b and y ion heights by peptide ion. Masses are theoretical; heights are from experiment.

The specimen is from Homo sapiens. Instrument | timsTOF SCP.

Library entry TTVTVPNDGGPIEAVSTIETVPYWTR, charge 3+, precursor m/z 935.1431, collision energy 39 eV
302.171  32 <b3>
403.219  41 <b4>
502.287  29 <b5>
713.383  39 <b7>
722.362  84 <y5>
821.430  28 <y6>
826.420  100 <y14 2+>
922.478  44 <y7>
942.453  52 <b10>
1051.521  46 <y8>
1151.571  41 <y21 2+>

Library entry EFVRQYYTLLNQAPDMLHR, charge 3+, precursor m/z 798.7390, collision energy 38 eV
312.178  47 <y2>
384.695  86 <y6 2+>
420.213  60 <y7 2+>
425.262  60 <y3>
541.264  27 <y9 2+>
544.264  83 <b8 2+>
556.302  47 <y4>
597.806  80 <y10 2+>
600.806  66 <b9 2+>
657.348  42 <b10 2+>
660.346  28 <b5>
671.329  45 <y5>
714.370  33 <b11 2+>
768.382  99 <y6>
778.399  100 <b12 2+>
786.404  33 <y13 2+>
823.410  51 <b6>
839.419  64 <y7>
862.444  34 <b14 2+>
967.478  41 <y8>
986.473  37 <b7>
1081.521  43 <y9>
1087.521  38 <b8>
1200.605  18 <b9>
1313.689  16 <b10>
1571.800  5 <y13>

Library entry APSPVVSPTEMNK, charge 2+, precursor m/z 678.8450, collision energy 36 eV
256.129  100 <b3>
353.182  30 <b4>
452.250  34 <b5>
521.239  27 <y4>
905.440  27 <y8>
1004.508  38 <y9>
1101.561  35 <y10>
1188.593  24 <y11>

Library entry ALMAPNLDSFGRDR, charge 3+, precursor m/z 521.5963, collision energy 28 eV
290.146  65 <y2>
316.169  44 <b3>
369.188  63 <y6 2+>
387.206  4 <b4>
503.268  51 <y4>
540.265  55 <y9 2+>
588.791  66 <y10 2+>
624.310  63 <y11 2+>
689.830  100 <y12 2+>
737.369  33 <y6>
1079.523  43 <y9>

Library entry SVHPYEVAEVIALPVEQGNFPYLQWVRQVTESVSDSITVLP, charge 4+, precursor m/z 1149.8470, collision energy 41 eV
324.167  47 <b3>
542.355  75 <y5>
556.275  79 <b10 2+>
612.817  88 <b11 2+>
648.335  81 <b12 2+>
704.877  78 <b13 2+>
753.404  82 <b14 2+>
867.459  100 <b16 2+>
1017.546  35 <y10>
1111.542  81 <b10>
1160.613  63 <y20 2+>
1224.626  29 <b11>
1295.663  23 <b12>
1408.747  46 <b13>

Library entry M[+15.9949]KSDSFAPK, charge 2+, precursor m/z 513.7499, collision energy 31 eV
244.166  100 <y2>
315.203  77 <y3>
549.303  34 <y5>
565.229  50 <b5>
712.297  54 <b6>
751.362  68 <y7>
783.334  66 <b7>
879.457  54 <y8>

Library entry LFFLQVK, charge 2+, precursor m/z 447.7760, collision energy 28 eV
246.181  54 <y2>
261.160  100 <b2>
374.240  80 <y3>
408.228  78 <b3>
487.324  89 <y4>
521.312  49 <b4>
634.392  84 <y5>
781.461  68 <y6>

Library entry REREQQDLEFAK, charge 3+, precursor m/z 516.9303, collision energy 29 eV
365.218  25 <y3>
414.210  37 <b6 2+>
471.723  42 <b7 2+>
528.265  30 <b8 2+>
554.269  20 <y9 2+>
592.786  100 <b9 2+>
607.345  19 <y5>
666.321  23 <b10 2+>
701.839  40 <b11 2+>
722.372  31 <y6>

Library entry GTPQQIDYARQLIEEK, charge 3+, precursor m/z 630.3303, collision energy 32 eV
276.155  43 <y2>
405.198  100 <y3>
493.785  83 <y8 2+>
518.282  55 <y4>
575.317  82 <y9 2+>
632.830  94 <y10 2+>
753.402  76 <y12 2+>
817.431  32 <y13 2+>
865.957  30 <y14 2+>
986.563  49 <y8>

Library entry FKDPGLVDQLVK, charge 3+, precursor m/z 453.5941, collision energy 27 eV
246.181  27 <y2>
273.140  66 <b5 2+>
276.171  49 <b2>
351.213  50 <y6 2+>
359.265  52 <y3>
391.198  39 <b3>
487.324  85 <y4>
488.250  40 <b4>
545.272  100 <b5>
602.351  74 <y5>
658.356  88 <b6>
701.419  65 <y6>
757.424  21 <b7>
814.503  39 <y7>
871.525  35 <y8>
872.451  17 <b8>
1000.510  5 <b9>

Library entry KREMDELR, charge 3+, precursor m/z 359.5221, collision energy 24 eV
288.203  91 <y2>
414.246  64 <b3>
417.246  100 <y3>
474.732  95 <y7 2+>
532.273  71 <y4>
660.313  17 <b5>
663.313  41 <y5>
789.356  28 <b6>